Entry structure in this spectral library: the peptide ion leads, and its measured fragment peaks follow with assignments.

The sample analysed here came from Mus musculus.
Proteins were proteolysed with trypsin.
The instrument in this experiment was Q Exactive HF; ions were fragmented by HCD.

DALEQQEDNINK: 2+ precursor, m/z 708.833
- 120.081 / 68%
- 129.065 / 12%
- 129.102 / 100% "y1-H2O"
- 130.086 / 27% "y1-NH3"
- 136.076 / 59%
- 143.118 / 24%
- 145.097 / 20%
- 147.076 / 21%
- 147.113 / 39% "y1"
- 157.097 / 14%
- 159.077 / 41% "a2"
- 169.133 / 15%
- 171.113 / 15%
- 173.092 / 17%
- 173.128 / 19%
- 175.119 / 31%
- 183.149 / 16%
- 185.092 / 21%
- 187.071 / 53% "b2"
- 197.129 / 21%
- 199.108 / 16%
- 199.181 / 32%
- 200.140 / 14%
- 201.124 / 19%
- 211.144 / 12%
- 212.104 / 14%
- 213.086 / 32%
- 215.139 / 24%
- 216.098 / 18%
- 226.082 / 17%
- 226.119 / 21%
- 227.102 / 11%
- 227.175 / 22%
- 230.113 / 14%
- 233.129 / 19%
- 240.097 / 24%
- 243.134 / 21%
- 244.093 / 49%
- 244.130 / 11% "y2-NH3"
- 245.077 / 17%
- 249.095 / 12%
- 258.145 / 16%
- 261.156 / 39% "y2"
- 267.109 / 17%
- 285.157 / 28%
- 288.119 / 64%
- 297.120 / 12%
- 300.154 / 28% "b3"
- 302.135 / 17%
- 315.129 / 28%
- 325.150 / 18%
- 343.162 / 13% "internal DNI"
- 349.151 / 18%
- 374.239 / 12% "y3"
- 375.151 / 19%
- 441.307 / 13%
- 454.190 / 11%
- 474.254 / 17%
- 732.348 / 17% "y6"
- 860.407 / 14% "y7"
- 909.892 / 18%
- 971.439 / 21% "y8-NH3"
- 1117.504 / 15% "y9"
- 1128.553 / 14%
Assignment confidence: 99%

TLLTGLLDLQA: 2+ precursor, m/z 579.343
- 120.081 / 16%
- 129.102 / 4%
- 136.076 / 7%
- 143.118 / 8% "internal GL-CO"
- 149.045 / 7%
- 155.081 / 3%
- 171.113 / 3% "internal GL"
- 173.129 / 6%
- 175.119 / 4%
- 183.113 / 5%
- 187.144 / 100% "a2"
- 197.128 / 4% "b2-H2O"
- 199.180 / 5% "internal LL-CO"
- 200.103 / 41% "y2-H2O"
- 201.087 / 31% "y2-NH3"
- 201.123 / 31% "internal LD-CO"
- 215.139 / 54% "b2"
- 218.113 / 16% "y2"
- 227.139 / 4%
- 227.176 / 3% "internal LL"
- 229.118 / 21% "internal LD"
- 242.150 / 16% "internal LQ"
- 254.150 / 10% "internal LTG-H2O"
- 272.160 / 17% "internal LTG"
- 283.201 / 5%
- 284.197 / 4% "internal GLL"
- 310.212 / 4% "b3-H2O"
- 314.171 / 5% "y3-NH3"
- 328.222 / 12% "b3"
- 331.199 / 4% "y3"
- 337.188 / 3%
- 342.202 / 9% "internal LLD"
- 355.199 / 8%
- 357.176 / 5% "internal DLQ"
- 357.251 / 8%
- 363.185 / 4%
- 367.236 / 4%
- 385.245 / 12% "internal LLTG"
- 387.189 / 4%
- 399.225 / 8% "internal GLLD"
- 411.261 / 4% "b4-H2O"
- 429.270 / 7% "b4"
- 440.284 / 3%
- 450.270 / 7%
- 453.305 / 4%
- 468.282 / 14% "b5-H2O"
- 470.333 / 4%
- 475.005 / 4%
- 482.262 / 8%
- 486.296 / 7% "b5"
- 498.332 / 4%
- 500.273 / 17%
- 512.312 / 3%
- 536.343 / 4%
- 553.371 / 3%
- 571.384 / 4% "a6"
- 581.367 / 16% "b6-H2O"
- 595.346 / 7%
- 599.378 / 10% "b6"
- 613.355 / 9%
- 694.451 / 5% "b7-H2O"
- 708.426 / 3%
- 809.475 / 8% "b8-H2O"
- 827.483 / 9% "b8"
Assignment confidence: 99%